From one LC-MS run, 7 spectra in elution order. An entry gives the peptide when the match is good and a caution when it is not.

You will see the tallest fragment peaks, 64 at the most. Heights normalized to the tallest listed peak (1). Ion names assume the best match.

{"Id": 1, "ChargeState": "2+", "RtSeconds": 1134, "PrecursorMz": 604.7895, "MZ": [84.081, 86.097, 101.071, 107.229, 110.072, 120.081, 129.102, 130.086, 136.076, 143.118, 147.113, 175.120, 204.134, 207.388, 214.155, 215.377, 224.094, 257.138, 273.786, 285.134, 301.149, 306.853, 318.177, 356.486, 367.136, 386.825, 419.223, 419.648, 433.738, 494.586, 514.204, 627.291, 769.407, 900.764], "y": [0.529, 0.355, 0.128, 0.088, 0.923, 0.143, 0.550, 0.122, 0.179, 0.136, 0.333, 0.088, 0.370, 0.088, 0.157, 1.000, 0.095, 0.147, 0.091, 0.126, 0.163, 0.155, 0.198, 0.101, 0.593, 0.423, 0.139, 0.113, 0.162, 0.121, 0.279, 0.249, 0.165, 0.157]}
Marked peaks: 84.081: Imm-K-NH3, 86.097: Imm-L/I, 110.072: Imm-H, 120.081: Imm-F, 129.102: y1-H2O, 130.086: y1-NH3, 136.076: Imm-Y, 147.113: y1, 204.134: y2, 257.138: HF-CO internal, 285.134: HF internal, 301.149: y3-NH3, 318.177: y3, 367.136: b3, 419.223: y4, 514.204: b4, 627.291: b5
Candidate sequences:
1) (+57.02)-GDHFLYTNGK: 0.45
2) GDH(+57.02)FLYTNGK: 0.25
Precursor neutral mass: 1207.564 Da

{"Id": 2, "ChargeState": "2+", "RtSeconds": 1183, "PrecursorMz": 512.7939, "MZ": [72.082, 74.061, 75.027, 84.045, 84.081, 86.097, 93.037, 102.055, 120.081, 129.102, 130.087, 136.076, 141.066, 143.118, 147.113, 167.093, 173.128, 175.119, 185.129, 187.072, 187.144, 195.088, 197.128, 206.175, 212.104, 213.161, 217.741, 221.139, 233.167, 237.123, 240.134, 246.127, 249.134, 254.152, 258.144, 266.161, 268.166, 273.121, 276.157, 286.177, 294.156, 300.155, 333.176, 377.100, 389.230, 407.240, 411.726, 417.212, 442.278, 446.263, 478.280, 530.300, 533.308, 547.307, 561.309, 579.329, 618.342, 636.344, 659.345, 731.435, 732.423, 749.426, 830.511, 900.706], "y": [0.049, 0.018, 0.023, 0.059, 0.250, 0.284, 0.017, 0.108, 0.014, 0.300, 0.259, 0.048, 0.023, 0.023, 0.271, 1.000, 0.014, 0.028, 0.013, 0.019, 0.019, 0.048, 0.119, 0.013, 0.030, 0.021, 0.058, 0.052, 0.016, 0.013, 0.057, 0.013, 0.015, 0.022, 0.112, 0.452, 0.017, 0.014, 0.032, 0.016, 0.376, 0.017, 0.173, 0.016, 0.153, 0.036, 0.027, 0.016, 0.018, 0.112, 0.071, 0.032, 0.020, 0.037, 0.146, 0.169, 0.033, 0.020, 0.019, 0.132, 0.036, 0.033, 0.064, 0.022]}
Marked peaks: 72.082: Imm-V, 74.061: Imm-T, 84.045: Imm-E-H2O, 84.081: Imm-K-NH3, 86.097: Imm-L/I, 102.055: Imm-E, 129.102: y1-H2O, 130.087: y1-NH3, 147.113: y1, 167.093: a1, 185.129: LA internal, 187.072: GE internal, 195.088: b1, 213.161: VL internal, 258.144: y2-H2O, 266.161: a2, 268.166: LAT-H2O internal, 276.157: y2, 286.177: LAT internal, 294.156: b2, 300.155: LGE internal, 333.176: y3, 389.230: b3-H2O, 407.240: b3, 446.263: y4, 478.280: b4, 547.307: y5, 561.309: b5-H2O, 579.329: b5, 618.342: y6, 731.435: y7, 749.426: b7, 830.511: y8
Candidate sequences:
1) (+57.02)-HVLATLGEK: 0.60
2) H(+57.02)VLATLGEK: 0.25
Precursor neutral mass: 1023.573 Da

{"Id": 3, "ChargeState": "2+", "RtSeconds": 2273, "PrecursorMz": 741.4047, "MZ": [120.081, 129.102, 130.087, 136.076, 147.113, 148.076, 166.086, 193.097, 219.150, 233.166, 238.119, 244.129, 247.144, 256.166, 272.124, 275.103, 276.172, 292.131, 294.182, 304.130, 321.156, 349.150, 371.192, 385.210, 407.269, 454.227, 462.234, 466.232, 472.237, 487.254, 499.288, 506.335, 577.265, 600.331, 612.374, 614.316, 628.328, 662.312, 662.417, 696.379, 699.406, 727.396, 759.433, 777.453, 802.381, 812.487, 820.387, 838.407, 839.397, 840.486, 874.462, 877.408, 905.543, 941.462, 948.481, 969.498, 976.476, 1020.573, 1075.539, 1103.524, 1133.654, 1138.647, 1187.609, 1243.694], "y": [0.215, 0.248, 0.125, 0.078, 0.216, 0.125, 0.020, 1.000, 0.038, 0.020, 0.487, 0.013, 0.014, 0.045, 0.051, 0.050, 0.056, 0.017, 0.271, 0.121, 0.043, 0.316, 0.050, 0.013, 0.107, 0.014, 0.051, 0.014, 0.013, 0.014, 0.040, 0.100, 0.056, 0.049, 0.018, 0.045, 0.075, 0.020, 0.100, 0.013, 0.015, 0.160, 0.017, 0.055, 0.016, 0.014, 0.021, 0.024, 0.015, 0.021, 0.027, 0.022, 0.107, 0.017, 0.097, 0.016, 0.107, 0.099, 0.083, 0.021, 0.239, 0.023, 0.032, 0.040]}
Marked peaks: 120.081: Imm-F, 129.102: y1-H2O, 130.087: y1-NH3, 136.076: Imm-Y, 147.113: y1, 193.097: a1, 244.129: DK internal, 256.166: GVV internal, 272.124: DGV internal, 276.172: y2-H2O, 294.182: y2, 321.156: a2, 349.150: b2, 371.192: DGVV internal, 407.269: y3, 462.234: b3, 506.335: y4, 577.265: b4, 662.417: y6, 759.433: y7-H2O, 777.453: y7, 802.381: b6-H2O, 820.387: b6, 877.408: b7, 905.543: y8, 948.481: a8, 976.476: b8, 1020.573: y9, 1075.539: b9, 1133.654: y10, 1243.694: y11-H2O
Candidate sequences:
1) (+57.02)-YQLDKDGVVLFK: 0.75
Precursor neutral mass: 1480.795 Da

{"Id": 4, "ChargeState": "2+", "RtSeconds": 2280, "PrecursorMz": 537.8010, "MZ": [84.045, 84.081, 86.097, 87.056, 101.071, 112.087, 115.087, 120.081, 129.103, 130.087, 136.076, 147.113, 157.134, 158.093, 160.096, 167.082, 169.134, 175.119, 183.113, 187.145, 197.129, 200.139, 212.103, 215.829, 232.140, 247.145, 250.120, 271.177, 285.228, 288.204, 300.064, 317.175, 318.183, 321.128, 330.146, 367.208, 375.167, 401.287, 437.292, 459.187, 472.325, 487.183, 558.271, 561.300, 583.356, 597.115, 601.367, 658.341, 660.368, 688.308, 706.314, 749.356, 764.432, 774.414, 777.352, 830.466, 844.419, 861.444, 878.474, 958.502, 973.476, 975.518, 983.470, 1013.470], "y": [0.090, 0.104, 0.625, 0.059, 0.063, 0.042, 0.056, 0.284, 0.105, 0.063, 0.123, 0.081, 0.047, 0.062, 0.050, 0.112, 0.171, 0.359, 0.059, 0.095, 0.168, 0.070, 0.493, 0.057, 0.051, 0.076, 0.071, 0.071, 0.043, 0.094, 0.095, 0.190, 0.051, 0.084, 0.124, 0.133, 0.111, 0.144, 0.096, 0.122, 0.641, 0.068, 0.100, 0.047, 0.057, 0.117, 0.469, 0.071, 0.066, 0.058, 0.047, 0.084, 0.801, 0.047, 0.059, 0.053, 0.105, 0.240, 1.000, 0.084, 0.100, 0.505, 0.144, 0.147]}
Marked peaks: 86.097: Imm-L/I, 87.056: Imm-N, 112.087: Imm-R-NH3, 136.076: Imm-Y, 158.093: y1-NH3, 169.134: a2, 175.119: y1, 197.129: b2, 212.103: PN internal, 271.177: y2-NH3, 288.204: y2, 375.167: PNY internal, 401.287: y3, 472.325: y4, 601.367: y5, 764.432: y6, 861.444: y7-NH3, 878.474: y7, 958.502: y8-NH3, 975.518: y8
Candidate sequences:
1) VPNYQ(+0.98)ALLR: 0.99
Explained intensity: 62% | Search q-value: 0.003 | Precursor neutral mass: 1073.587 Da

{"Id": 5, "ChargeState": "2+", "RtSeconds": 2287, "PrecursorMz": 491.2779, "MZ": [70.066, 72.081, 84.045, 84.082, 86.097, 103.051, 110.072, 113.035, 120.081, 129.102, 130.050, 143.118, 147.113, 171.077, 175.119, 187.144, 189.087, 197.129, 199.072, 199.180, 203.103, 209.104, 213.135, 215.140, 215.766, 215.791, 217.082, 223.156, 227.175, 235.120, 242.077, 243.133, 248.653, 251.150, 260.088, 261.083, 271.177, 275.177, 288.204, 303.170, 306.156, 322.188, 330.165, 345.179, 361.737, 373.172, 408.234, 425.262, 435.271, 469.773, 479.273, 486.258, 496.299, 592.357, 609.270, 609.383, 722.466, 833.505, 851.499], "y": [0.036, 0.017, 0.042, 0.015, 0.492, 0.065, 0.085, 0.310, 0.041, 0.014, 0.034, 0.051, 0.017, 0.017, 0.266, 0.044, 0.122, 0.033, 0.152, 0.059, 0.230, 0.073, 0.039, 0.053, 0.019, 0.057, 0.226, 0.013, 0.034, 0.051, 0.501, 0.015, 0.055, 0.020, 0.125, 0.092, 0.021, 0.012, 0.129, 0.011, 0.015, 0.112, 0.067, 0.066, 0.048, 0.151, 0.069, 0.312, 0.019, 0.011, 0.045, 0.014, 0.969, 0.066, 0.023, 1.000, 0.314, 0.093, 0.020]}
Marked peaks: 84.045: Imm-E-H2O, 86.097: Imm-L/I, 103.051: a1, 110.072: Imm-H, 175.119: y1, 199.180: LL-CO internal, 209.104: AH internal, 215.140: EL-CO internal, 223.156: HL-CO internal, 227.175: LL internal, 242.077: b2-H2O, 243.133: EL internal, 248.653: y4++, 251.150: HL internal, 260.088: b2, 271.177: y2-NH3, 288.204: y2, 322.188: LAH internal, 345.179: a3, 361.737: y6++, 373.172: b3, 408.234: y3-NH3, 425.262: y3, 435.271: LLAH internal, 479.273: y4-NH3, 486.258: b4, 496.299: y4, 592.357: y5-NH3, 609.383: y5, 722.466: y6, 833.505: y7-H2O
Candidate sequences:
1) (+43.01)-SELLAHLR: 0.90
Explained intensity: 75% | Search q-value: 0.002 | Precursor neutral mass: 980.541 Da

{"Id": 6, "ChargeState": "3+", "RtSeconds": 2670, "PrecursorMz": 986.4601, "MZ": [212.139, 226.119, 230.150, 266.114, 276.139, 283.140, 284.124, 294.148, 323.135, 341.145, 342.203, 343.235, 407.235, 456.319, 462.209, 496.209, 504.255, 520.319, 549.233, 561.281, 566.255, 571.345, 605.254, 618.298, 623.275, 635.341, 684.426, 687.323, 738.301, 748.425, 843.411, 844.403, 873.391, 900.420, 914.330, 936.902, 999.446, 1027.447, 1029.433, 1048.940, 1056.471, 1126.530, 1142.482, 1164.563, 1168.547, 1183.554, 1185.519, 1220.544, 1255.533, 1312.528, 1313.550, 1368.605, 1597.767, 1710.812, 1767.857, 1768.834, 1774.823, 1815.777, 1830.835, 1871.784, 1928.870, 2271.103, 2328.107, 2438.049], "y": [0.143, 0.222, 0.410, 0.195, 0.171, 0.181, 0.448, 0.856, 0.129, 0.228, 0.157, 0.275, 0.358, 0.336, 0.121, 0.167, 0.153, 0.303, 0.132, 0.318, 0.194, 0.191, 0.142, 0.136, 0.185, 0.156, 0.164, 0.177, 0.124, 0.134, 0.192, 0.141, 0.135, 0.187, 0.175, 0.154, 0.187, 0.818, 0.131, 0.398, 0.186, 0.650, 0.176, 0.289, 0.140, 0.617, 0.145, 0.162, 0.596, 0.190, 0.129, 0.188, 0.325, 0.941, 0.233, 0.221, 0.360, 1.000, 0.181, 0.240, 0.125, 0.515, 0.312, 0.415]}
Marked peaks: 230.150: y2-CH4SO, 266.114: b3-H2O, 276.139: y2-H2O, 283.140: GPQ internal, 284.124: b3, 294.148: y2, 323.135: b4-H2O, 341.145: b4, 342.203: ILD internal, 343.235: y3-CH4SO, 407.235: y3, 456.319: y4-CH4SO, 504.255: PP(+15.99)GHV internal, 520.319: y4, 549.233: b6-NH3, 561.281: PP(+15.99)GHVG internal, 566.255: b6, 571.345: y5-CH4SO, 623.275: b7, 635.341: y5, 684.426: y6-CH4SO, 748.425: y6, 873.391: b10-NH3, 1027.447: b11, 1048.940: b21++, 1126.530: b12, 1183.554: b13, 1767.857: y16-CH4SO, 1774.823: y15, 2271.103: y21-CH4SO, 2328.107: y22-CH4SO, 2438.049: b24
Candidate sequences:
1) GPEGPQGPP(+15.99)GHVGPP(+15.99)GP(+15.99)DEC(+57.02)EILDIIM(+15.99)K: 0.20
2) GPEGPQGPP(+15.99)GHVGP(+15.99)P(+15.99)GPDEC(+57.02)EILDIIM(+15.99)K: 0.15
Precursor neutral mass: 2956.358 Da

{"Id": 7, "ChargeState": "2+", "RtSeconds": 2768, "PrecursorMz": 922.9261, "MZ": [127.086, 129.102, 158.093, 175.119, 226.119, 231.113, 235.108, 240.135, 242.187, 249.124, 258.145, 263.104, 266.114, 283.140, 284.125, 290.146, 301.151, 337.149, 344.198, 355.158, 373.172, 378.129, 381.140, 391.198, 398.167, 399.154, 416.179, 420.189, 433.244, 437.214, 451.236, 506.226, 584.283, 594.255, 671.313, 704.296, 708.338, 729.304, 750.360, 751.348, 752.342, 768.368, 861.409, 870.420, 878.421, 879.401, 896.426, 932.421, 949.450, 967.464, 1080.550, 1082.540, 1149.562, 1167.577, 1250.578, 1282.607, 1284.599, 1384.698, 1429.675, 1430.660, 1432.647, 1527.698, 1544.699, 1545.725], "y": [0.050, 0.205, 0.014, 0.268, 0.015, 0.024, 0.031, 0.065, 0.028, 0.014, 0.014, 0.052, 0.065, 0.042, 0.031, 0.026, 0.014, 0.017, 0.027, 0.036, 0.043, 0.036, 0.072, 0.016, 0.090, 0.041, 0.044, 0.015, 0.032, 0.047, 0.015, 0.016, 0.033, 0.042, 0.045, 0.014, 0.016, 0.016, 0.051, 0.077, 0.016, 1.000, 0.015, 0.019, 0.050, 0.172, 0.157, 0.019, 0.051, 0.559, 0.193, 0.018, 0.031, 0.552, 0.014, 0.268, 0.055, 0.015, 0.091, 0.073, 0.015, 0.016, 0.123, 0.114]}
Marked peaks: 158.093: y1-NH3, 175.119: y1, 226.119: QP internal, 235.108: SF internal, 263.104: DF internal, 283.140: b2-H2O, 284.125: b2-NH3, 290.146: y2, 301.151: b2, 378.129: DFD internal, 391.198: KDF internal, 398.167: b3-H2O, 399.154: b3-NH3, 416.179: b3, 420.189: y3-NH3, 437.214: y3, 506.226: KDFD internal, 584.283: y4, 594.255: PSFFD internal, 671.313: y5, 750.360: y6-H2O, 751.348: y6-NH3, 768.368: y6, 878.421: y7-H2O, 879.401: y7-NH3, 896.426: y7, 949.450: y8-H2O, 967.464: y8, 1080.550: y9, 1149.562: y10-H2O, 1167.577: y10, 1282.607: y11, 1429.675: y12, 1544.699: y13
Candidate sequences:
1) (+43.01)-EKDFDSLAQPSFFDR: 0.90
Explained intensity: 79% | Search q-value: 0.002 | Precursor neutral mass: 1843.838 Da

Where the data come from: Species: Mus musculus. Conditions of this sample: strain: C57BL/6; material: knee joint cartilage; health: osteoarthritis (anterior cruciate ligament transection). Proteins were cut into peptides with trypsin. Spectrometer: Q Exactive HF.